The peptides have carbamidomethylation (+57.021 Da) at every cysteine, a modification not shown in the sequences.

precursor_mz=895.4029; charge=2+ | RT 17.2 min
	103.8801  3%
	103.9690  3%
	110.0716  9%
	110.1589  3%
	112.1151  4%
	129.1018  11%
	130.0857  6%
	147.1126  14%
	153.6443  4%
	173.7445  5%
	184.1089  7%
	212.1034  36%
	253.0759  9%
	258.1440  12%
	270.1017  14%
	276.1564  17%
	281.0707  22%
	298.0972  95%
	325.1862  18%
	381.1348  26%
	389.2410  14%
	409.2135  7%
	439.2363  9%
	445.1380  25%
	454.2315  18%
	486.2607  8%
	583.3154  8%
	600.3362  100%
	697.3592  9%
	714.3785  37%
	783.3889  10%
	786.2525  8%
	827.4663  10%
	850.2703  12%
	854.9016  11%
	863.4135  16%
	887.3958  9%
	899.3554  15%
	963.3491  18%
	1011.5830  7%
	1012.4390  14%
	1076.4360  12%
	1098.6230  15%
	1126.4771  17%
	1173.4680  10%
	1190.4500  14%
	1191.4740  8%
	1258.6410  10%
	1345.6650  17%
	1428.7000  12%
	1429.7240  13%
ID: CHM[Oxidation]SCSALLNPNLEK
ID confidence: secure, 99%
Modified residues: oxidation on M3 | Formula: C72H120N22O25S3 | Mass error: -2.5 ppm | Backbone bonds with an ion: 12 of 14 | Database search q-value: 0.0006 | Source protein: Lysozyme-like protein 4 (LYZL4, Q96KX0) | Measured neutral mass: 1788.791 Da
Fragment matches:
	103.8801  3% <n/a>
	103.9690  3% <n/a>
	110.0716  9% <imm(H)>
	110.1589  3% <n/a>
	112.1151  4% <n/a>
	129.1018  11% <y1-18>
	130.0857  6% <y1-17>
	147.1126  14% <y1>
	153.6443  4% <n/a>
	173.7445  5% <n/a>
	184.1089  7% <internal NP-28>
	212.1034  36% <internal NP>
	253.0759  9% <n/a>
	258.1440  12% <y2-18>
	270.1017  14% <a2>
	276.1564  17% <y2>
	281.0707  22% <n/a>
	298.0972  95% <b2>
	325.1862  18% <internal LNP>
	381.1348  26% <b3-64>
	389.2410  14% <y3>
	409.2135  7% <n/a>
	439.2363  9% <n/a>
	445.1380  25% <b3>
	454.2315  18% <internal PNLE>
	486.2607  8% <y4-17>
	583.3154  8% <y5-17>
	600.3362  100% <y5>
	697.3592  9% <y6-17>
	714.3785  37% <y6>
	783.3889  10% <n/a>
	786.2525  8% <n/a>
	827.4663  10% <y7>
	850.2703  12% <b7>
	854.9016  11% <n/a>
	863.4135  16% <parent-64(2+)>
	887.3958  9% <n/a>
	899.3554  15% <b8-64>
	963.3491  18% <b8>
	1011.5830  7% <y9>
	1012.4390  14% <b9-64>
	1076.4360  12% <b9>
	1098.6230  15% <y10>
	1126.4771  17% <b10-64>
	1173.4680  10% <n/a>
	1190.4500  14% <n/a>
	1191.4740  8% <n/a>
	1258.6410  10% <y11>
	1345.6650  17% <y12>
	1428.7000  12% <n/a>
	1429.7240  13% <n/a>

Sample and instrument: The sample derives from Homo sapiens. Sample details: material: sperm; extract: acid-extracted protamines, gel bands of protamine 1 and 2. enzyme=trypsin. For these measurements the instrument was Orbitrap Fusion Lumos.